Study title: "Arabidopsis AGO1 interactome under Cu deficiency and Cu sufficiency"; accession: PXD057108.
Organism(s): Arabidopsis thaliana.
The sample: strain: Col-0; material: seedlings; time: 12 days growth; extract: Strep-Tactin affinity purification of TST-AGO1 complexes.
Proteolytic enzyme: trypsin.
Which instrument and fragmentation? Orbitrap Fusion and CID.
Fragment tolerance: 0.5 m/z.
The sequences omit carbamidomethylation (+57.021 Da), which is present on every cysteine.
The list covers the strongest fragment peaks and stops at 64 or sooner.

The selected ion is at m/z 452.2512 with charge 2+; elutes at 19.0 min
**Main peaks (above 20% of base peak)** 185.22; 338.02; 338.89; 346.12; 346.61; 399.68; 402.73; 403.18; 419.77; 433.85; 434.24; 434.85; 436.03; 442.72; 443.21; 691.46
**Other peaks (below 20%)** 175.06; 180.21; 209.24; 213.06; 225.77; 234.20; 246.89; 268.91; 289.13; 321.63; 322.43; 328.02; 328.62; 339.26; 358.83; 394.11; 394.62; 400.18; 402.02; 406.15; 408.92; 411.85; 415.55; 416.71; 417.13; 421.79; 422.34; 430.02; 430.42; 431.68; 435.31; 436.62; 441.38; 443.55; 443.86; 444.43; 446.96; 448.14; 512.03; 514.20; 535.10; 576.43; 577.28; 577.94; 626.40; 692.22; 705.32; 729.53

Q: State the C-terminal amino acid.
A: R, that is, arginine.

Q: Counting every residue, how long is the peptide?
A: 8 residues in total.

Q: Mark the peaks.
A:
y1: 175.06
y4: 448.14
y5: 576.43
y6: 691.46
y6²⁺: 346.12
y7²⁺: 402.73
b2: 213.06
b7: 729.53
a2: 185.22
precursor-H2O²⁺: 443.21
y5+i: 577.28

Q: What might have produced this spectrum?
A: VLDKGTDR
Conf.: very strong

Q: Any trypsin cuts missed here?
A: 1, C-terminal to K4.